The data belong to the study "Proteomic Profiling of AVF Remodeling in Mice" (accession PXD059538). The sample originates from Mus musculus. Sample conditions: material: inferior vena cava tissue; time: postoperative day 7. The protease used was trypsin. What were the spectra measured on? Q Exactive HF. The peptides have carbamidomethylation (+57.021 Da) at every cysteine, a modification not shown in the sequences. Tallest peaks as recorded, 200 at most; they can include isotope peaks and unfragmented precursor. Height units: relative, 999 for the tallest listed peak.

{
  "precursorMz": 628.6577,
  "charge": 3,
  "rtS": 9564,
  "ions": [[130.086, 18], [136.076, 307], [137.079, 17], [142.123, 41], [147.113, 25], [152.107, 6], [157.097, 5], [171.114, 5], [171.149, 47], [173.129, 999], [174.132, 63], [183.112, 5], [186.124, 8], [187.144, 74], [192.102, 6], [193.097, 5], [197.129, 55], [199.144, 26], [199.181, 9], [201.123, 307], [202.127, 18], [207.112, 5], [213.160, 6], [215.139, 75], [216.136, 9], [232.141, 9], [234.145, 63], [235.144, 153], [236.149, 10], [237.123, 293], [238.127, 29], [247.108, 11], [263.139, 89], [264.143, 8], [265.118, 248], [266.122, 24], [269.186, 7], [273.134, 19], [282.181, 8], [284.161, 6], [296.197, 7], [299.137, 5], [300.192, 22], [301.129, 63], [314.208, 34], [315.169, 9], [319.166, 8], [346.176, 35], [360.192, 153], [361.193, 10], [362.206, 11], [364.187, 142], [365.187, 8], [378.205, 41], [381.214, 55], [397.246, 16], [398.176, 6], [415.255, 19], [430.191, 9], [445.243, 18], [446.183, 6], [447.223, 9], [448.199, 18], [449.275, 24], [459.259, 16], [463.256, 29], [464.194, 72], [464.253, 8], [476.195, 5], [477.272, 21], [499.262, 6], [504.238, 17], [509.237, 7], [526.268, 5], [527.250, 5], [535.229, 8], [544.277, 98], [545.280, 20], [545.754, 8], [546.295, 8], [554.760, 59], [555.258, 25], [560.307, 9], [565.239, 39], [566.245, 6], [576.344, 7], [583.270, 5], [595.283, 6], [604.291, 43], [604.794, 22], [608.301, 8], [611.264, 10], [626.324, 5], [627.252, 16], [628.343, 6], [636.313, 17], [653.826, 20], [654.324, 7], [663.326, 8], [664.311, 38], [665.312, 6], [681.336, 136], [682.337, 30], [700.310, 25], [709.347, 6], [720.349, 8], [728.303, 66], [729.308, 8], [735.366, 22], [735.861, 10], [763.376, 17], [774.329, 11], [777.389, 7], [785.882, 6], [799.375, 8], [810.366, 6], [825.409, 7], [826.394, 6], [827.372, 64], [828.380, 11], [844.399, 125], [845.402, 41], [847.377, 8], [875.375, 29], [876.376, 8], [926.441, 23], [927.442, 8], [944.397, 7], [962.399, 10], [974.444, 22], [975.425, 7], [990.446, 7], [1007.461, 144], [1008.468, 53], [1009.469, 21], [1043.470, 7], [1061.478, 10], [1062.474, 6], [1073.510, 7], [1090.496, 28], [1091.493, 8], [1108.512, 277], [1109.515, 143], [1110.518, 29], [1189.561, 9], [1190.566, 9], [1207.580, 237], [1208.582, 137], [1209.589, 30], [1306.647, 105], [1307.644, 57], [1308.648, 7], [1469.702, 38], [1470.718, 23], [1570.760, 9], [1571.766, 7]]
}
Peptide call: SIITYVVTYYHYFSK, 99%
Chemical formula: C93H130N18O24 | Error: +0.4 ppm | Share of listed intensity explained: 90% | Bonds covered: 13 of 14 | From protein: Spectrin beta chain, non-erythrocytic 1 (Sptbn1, Q62261) | Precursor neutral mass: 1882.951 Da
Identified fragments: 130.09 is y1-NH3, 136.08 is Imm-Y, 137.08 is Imm-Y isotope, 147.11 is y1, 171.15 is int. VV-CO, 173.13 is a2, 174.13 is a2 isotope, 183.11 is b2-H2O, 187.14 is int. IT-CO, 197.13 is int. IT-H2O, 199.14 is int. VV, 201.12 is b2, 202.13 is b2 isotope, 215.14 is int. IT, 216.14 is y2-H2O, 234.15 is y2, 235.14 is int. YV-CO, 236.15 is int. YV-CO isotope, 237.12 is int. TY-CO, 238.13 is int. TY-CO isotope, 247.11 is int. TY-H2O, 263.14 is int. YV, 264.14 is int. YV isotope, 265.12 is int. TY, 266.12 is int. TY isotope, 273.13 is int. YH-CO, 282.18 is int. VVT-H2O, 296.20 is b3-H2O, 300.19 is int. VVT, 301.13 is int. YH, 314.21 is b3, 360.19 is int. ITY-H2O, 361.19 is int. ITY-H2O isotope, 362.21 is int. YVV, 364.19 is y3-NH3, 365.19 is y3-NH3 isotope, 378.21 is int. ITY, 381.21 is y3, 397.25 is b4-H2O, 415.26 is b4, 448.20 is int. HYF, 463.26 is int. TYVV, 464.19 is int. YYH, 477.27 is int. ITYV, 504.24 is y7++, 526.27 is y4-H2O, 527.25 is y4-NH3, 535.23 is int. HYFS, 544.28 is y4, 545.28 is y4 isotope, 545.75 is y8-H2O++, 554.76 is y8++, 555.26 is y8++ isotope, 560.31 is b5-H2O, 565.24 is int. TYYH, 566.25 is int. TYYH isotope, 595.28 is y9-H2O++, 604.29 is y9++, 604.79 is y9++ isotope, 611.26 is int. YHYF, 627.25 is int. YYHY, 653.83 is y10++, 654.32 is y10++ isotope, 663.33 is y5-H2O, 664.31 is y5-NH3, 665.31 is y5-NH3 isotope, 681.34 is y5, 682.34 is y5 isotope, 735.37 is y11++, 735.86 is y11++ isotope, 785.88 is y12++, 826.39 is y6-H2O, 827.37 is y6-NH3, 828.38 is y6-NH3 isotope, 844.40 is y6, 845.40 is y6 isotope, 1007.46 is y7, 1008.47 is y7 isotope, 1009.47 is y7 2nd isotope, 1090.50 is y8-H2O, 1091.49 is y8-H2O isotope, 1108.51 is y8, 1109.52 is y8 isotope, 1110.52 is y8 2nd isotope, 1189.56 is y9-H2O, 1190.57 is y9-H2O isotope, 1207.58 is y9, 1208.58 is y9 isotope, 1209.59 is y9 2nd isotope, 1306.65 is y10, 1307.64 is y10 isotope, 1308.65 is y10 2nd isotope, 1469.70 is y11, 1470.72 is y11 isotope, 1570.76 is y12, 1571.77 is y12 isotope